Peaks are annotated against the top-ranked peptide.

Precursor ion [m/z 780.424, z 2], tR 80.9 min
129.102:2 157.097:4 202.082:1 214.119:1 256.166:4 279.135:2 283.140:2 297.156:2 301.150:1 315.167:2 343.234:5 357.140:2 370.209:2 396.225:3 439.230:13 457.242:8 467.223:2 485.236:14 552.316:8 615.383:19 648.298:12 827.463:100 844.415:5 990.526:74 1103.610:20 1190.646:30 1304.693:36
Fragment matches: y3 343.234; y6 615.383; y8 827.463; y9 990.526; y10 1103.610; y11 1190.646; y12 1304.693; b1 157.097; b2 256.166; b3 370.209; b4 457.242; b4-H2O 439.230; a1 129.102; NS internal 202.082; VN internal 214.119; VNS-H2O internal 283.140; NSL-H2O internal 297.156; VNS internal 301.150; NSL internal 315.167; PDGS internal 357.140; PDGSK internal 485.236
Assignment: (carb)-LVNSLYPDGSKPVK [likely]

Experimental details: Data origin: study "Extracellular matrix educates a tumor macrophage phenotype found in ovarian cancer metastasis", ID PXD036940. Species sampled: Homo sapiens. Sample conditions: clinical group: ovarian cancer metastasis; extract: ECM enrichment, urea solubilization, trypsin digest. The peptides result from digestion with trypsin. MS instrument: Q Exactive.